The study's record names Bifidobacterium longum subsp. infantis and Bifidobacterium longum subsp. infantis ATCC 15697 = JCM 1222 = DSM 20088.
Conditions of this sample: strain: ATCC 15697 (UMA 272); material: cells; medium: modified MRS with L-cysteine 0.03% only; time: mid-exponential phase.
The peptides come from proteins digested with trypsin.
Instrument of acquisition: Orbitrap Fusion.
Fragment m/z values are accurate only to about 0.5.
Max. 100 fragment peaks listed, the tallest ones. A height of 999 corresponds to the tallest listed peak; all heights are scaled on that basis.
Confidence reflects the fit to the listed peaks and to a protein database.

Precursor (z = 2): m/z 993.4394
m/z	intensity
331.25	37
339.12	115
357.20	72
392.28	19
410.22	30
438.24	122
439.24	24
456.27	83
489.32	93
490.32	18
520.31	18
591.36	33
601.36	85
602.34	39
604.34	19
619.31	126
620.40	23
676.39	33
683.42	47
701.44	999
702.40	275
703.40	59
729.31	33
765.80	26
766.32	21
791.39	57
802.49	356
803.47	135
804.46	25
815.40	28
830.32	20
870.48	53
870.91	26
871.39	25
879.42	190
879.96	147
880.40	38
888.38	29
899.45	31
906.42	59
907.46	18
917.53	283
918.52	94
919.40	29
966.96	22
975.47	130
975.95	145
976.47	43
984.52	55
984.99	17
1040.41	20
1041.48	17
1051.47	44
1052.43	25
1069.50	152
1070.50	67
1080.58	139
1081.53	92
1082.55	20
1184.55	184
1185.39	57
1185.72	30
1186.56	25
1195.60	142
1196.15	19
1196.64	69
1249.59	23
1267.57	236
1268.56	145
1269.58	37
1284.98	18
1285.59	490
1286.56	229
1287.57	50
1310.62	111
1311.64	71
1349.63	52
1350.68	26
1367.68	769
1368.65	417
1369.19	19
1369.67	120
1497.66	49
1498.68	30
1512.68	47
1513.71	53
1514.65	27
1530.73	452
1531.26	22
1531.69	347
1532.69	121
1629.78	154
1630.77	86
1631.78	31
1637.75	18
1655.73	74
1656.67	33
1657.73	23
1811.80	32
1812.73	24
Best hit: EVQVYGDDYDTPDGTGVR [high]
Mods: none
Formula: C84H124N22O34
Monoisotopic mass: 1984.8650 Da
Share of listed intensity explained: 78%
Backbone bonds with an ion: 14 of 17
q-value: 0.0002
From protein: UDP-glucose 4-epimerase (Blon_2171, B7GN76)
Taxon: Bifidobacterium longum
Measured neutral mass: 1984.864 Da
Order not fixed by the main ion series: E1-V2, G14-T15, G16-V17
Fragment ions:
- y3, 331.25
- b3-H2O, 339.12
- b3, 357.20
- b4-H2O, 438.24
- b4, 456.27
- y5, 489.32
- y5 isotope, 490.32
- a5, 591.36
- b5-H2O, 601.36
- y6, 604.34
- b5, 619.31
- b5 isotope, 620.40
- b6, 676.39
- y7-H2O, 683.42
- y7, 701.44
- y7 isotope, 702.40
- b7, 791.39
- y8, 802.49
- y8 isotope, 803.47
- y15++, 815.40
- y16++, 879.42
- b8-H2O, 888.38
- y9-H2O, 899.45
- b8, 906.42
- b8 isotope, 907.46
- y9, 917.53
- y9 isotope, 918.52
- precursor-H2O++, 984.52
- b9-H2O, 1051.47
- b9, 1069.50
- b9 isotope, 1070.50
- y10, 1080.58
- y10 isotope, 1081.53
- b10, 1184.55
- b10 isotope, 1185.39
- y11, 1195.60
- b11-H2O, 1267.57
- b11, 1285.59
- b11 isotope, 1286.56
- y12, 1310.62
- y12 isotope, 1311.64
- y13-H2O, 1349.63
- y13, 1367.68
- y13 isotope, 1368.65
- b13, 1497.66
- b13 isotope, 1498.68
- y14-H2O, 1512.68
- y14-NH3, 1513.71
- y14-NH3 isotope, 1514.65
- y14, 1530.73
- y15, 1629.78
- y15 isotope, 1630.77
- b15-H2O, 1637.75
- b15, 1655.73
- b15 isotope, 1656.67
- b17, 1811.80
- b17 isotope, 1812.73